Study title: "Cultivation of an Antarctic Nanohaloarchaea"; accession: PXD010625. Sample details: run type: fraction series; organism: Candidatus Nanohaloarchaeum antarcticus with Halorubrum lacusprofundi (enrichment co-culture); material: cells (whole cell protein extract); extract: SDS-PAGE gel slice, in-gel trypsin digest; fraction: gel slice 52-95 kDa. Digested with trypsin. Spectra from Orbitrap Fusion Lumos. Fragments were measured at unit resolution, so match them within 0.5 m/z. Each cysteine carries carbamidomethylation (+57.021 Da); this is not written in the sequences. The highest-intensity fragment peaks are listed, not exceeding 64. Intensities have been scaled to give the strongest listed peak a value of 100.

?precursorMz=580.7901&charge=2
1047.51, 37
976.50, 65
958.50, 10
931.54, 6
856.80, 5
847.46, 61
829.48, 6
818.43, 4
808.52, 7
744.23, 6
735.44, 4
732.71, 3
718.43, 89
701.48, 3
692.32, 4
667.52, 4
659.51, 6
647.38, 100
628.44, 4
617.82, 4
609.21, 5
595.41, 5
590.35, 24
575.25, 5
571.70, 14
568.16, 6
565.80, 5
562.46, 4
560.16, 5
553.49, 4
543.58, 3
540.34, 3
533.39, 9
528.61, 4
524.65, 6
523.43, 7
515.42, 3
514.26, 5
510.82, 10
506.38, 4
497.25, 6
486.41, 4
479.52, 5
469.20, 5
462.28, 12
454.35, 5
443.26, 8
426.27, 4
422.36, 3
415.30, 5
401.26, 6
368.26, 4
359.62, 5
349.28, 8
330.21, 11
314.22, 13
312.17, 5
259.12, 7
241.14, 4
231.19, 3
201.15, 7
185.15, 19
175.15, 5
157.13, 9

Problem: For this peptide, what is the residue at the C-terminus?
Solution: It is arginine (R).

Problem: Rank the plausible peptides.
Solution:
  ALEEQGATWR (very strong, 99%)

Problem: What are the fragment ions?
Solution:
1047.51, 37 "?"
976.50, 65 "y8"
958.50, 10 "y8-H2O or a9"
931.54, 6 "?"
856.80, 5 "?"
847.46, 61 "y7"
829.48, 6 "y7-H2O"
818.43, 4 "?"
808.52, 7 "?"
744.23, 6 "?"
735.44, 4 "?"
732.71, 3 "?"
718.43, 89 "y6"
701.48, 3 "y6-NH3"
692.32, 4 "?"
667.52, 4 "?"
659.51, 6 "?"
647.38, 100 "?"
628.44, 4 "b6"
617.82, 4 "?"
609.21, 5 "?"
595.41, 5 "?"
590.35, 24 "y5"
575.25, 5 "?"
571.70, 14 "precursor-H2O²⁺"
568.16, 6 "?"
565.80, 5 "?"
562.46, 4 "?"
560.16, 5 "?"
553.49, 4 "?"
543.58, 3 "?"
540.34, 3 "?"
533.39, 9 "y4"
528.61, 4 "?"
524.65, 6 "?"
523.43, 7 "?"
515.42, 3 "?"
514.26, 5 "?"
510.82, 10 "?"
506.38, 4 "?"
497.25, 6 "?"
486.41, 4 "?"
479.52, 5 "?"
469.20, 5 "?"
462.28, 12 "y3"
454.35, 5 "?"
443.26, 8 "b4"
426.27, 4 "?"
422.36, 3 "?"
415.30, 5 "a4"
401.26, 6 "?"
368.26, 4 "?"
359.62, 5 "?"
349.28, 8 "?"
330.21, 11 "?"
314.22, 13 "b3"
312.17, 5 "?"
259.12, 7 "?"
241.14, 4 "?"
231.19, 3 "?"
201.15, 7 "?"
185.15, 19 "b2"
175.15, 5 "y1"
157.13, 9 "a2 or y1-H2O"

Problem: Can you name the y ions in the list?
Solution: y1, y3, y4, y5, y6, y7 and y8.

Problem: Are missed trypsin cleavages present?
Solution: No.

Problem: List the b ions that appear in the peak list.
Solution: b2, b3, b4 and b6.

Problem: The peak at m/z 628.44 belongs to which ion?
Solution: Peak m/z 628.44 -> b6: the first 6 residues (ALEEQG), charge 1+.